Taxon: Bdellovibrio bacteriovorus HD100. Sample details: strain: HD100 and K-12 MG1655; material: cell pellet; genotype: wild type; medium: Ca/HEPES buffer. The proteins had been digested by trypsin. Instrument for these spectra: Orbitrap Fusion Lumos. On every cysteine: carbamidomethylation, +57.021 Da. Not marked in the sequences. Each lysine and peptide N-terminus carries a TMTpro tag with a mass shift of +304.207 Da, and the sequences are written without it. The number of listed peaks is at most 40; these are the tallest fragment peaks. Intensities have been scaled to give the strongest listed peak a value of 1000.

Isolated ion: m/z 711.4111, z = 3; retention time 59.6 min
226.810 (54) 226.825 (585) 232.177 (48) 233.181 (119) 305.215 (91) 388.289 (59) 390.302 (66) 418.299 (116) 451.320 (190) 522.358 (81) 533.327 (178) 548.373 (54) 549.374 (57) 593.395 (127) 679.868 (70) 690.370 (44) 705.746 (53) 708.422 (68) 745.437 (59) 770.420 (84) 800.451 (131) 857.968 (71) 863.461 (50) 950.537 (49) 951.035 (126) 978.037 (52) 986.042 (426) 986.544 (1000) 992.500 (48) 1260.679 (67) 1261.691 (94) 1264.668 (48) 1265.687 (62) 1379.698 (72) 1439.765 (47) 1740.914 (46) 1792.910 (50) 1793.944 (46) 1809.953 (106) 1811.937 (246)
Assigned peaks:
- tag ion, 305.215
- a1, 390.302
- b1, 418.299
- y1, 451.320
- y2, 522.358
- b2, 533.327
- y3, 593.395
- y4, 708.422
- b8++, 770.420
- y9++, 800.451
- y10++, 857.968
- b5, 863.461
- b6, 992.500
Putative peptide: IDSGWEKDAAK
Confidence: 99%
Molecular formula: C77[13C]21H157N17[15N]6O28; Precursor mass error: +0.9 ppm; Matched intensity: 26%; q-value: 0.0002; Protein: YkuD domain-containing protein (Bd1176, Q6MNR2); Organism: Bdellovibrio bacteriovorus